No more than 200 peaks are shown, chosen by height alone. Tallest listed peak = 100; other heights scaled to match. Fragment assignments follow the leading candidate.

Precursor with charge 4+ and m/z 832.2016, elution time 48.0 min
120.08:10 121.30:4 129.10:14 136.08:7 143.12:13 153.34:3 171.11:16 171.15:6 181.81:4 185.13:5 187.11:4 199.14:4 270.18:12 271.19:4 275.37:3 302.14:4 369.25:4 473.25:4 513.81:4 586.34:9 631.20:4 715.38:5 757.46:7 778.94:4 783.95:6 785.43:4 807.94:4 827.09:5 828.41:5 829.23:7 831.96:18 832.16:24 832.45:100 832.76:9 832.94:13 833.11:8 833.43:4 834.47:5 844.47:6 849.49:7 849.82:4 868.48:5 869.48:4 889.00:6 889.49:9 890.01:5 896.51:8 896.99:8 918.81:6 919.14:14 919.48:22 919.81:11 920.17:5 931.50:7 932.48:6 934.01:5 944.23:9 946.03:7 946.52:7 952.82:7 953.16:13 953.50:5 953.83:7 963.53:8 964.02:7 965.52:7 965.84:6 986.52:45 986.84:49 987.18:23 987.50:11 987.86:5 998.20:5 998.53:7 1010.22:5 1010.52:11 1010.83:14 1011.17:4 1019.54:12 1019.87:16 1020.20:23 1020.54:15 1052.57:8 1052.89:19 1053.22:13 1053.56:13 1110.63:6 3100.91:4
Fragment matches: [(473.25, "y4"), (586.34, "y5 +L"), (715.38, "y6 +E"), (834.47, "y15(2+)"), (919.14, "y25(3+)"), (952.82, "y26(3+) +T"), (986.52, "y27(3+) +T"), (1019.54, "y28(3+) +V"), (1052.57, "y29(3+) +V"), (171.11, "b2 +AV"), (270.18, "b3 +V"), (369.25, "b4 +V"), (143.12, "a2"), (271.19, "b3 13C"), (919.48, "y25(3+) 13C"), (919.81, "y25(3+) 13C2"), (986.84, "y27(3+) 13C"), (987.18, "y27(3+) 13C2"), (1019.87, "y28(3+) 13C"), (1020.20, "y28(3+) 13C2"), (1020.54, "y28(3+) 13C3")]
Putative peptide: AVVVTTPEM[Oxidation]SAVRDADRIIGLLEASELSNPR
Certainty: 0.90
Modified residues: oxidation on M9 | Calculated monoisotopic mass: 3324.7348 Da | Mass error: +12.8 ppm | Explained intensity: 35% | Neutral mass: 3324.777 Da | Stretches of unproven order: A1-V2, P7-D16, R17-S25, S28-R31

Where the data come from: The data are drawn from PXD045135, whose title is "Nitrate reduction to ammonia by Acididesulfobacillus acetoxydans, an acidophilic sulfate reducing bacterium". This one is from Acididesulfobacillus acetoxydans. The sample: strain: DSM 29876; material: cells; medium: anoxic basal medium with glycerol and yeast extract; time: mid-exponential phase; treatment: sulfate as electron acceptor (20 mM sulfate). Digested with trypsin. Peptides were fragmented with HCD and the spectra were recorded on Orbitrap Exploris 480.